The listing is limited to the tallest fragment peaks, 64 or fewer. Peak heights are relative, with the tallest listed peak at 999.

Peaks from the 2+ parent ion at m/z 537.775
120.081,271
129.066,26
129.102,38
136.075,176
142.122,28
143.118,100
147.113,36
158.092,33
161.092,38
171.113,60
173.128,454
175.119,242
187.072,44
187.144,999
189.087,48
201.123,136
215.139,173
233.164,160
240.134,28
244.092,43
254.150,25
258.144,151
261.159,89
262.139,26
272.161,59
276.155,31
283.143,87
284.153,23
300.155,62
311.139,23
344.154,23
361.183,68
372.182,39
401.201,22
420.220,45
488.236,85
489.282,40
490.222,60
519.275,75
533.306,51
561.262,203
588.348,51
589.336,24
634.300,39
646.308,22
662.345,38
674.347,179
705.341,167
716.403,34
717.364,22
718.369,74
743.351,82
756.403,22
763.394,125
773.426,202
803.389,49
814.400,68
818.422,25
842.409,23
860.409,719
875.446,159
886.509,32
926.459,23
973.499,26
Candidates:
- TLGELAEADR, 0.99
Elemental formula: C44H75N13O18
Matched intensity: 47%
Bond coverage: 8 of 9
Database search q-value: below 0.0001
Organism: Cupriavidus metallidurans
Neutral mass: 1073.535 Da
Stretches of unproven order: A8-D9
Peak annotations: 175.119 -> y1, 361.183 -> y3, 490.222 -> y4, 561.262 -> y5, 674.347 -> y6, 803.389 -> y7, 860.409 -> y8, 973.499 -> y9, 215.139 -> b2, 272.161 -> b3, 401.201 -> b4, 158.092 -> y1-17, 344.154 -> y3-17, 254.150 -> b3-18, 187.144 -> a2, 143.118 -> internal LG-28, 171.113 -> internal LG, 187.072 -> internal GE, 300.155 -> internal LGE
Likely interfering peptide: SLGIADGSVEK/2 at m/z 538.29, with 147.113 -> y1, 201.123 -> b2, 258.144 -> b3, 276.155 -> y2, 519.275 -> y5, 634.300 -> y6, 705.341 -> y7, 818.422 -> y8, 875.446 -> y9

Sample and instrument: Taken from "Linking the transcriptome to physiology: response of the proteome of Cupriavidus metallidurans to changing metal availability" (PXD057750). The sample derives from Cupriavidus metallidurans CH34. Sample details: medium: Tris-buffered mineral salt medium with sodium gluconate. enzyme=trypsin. How were the spectra acquired? On Orbitrap Exploris 480, using HCD.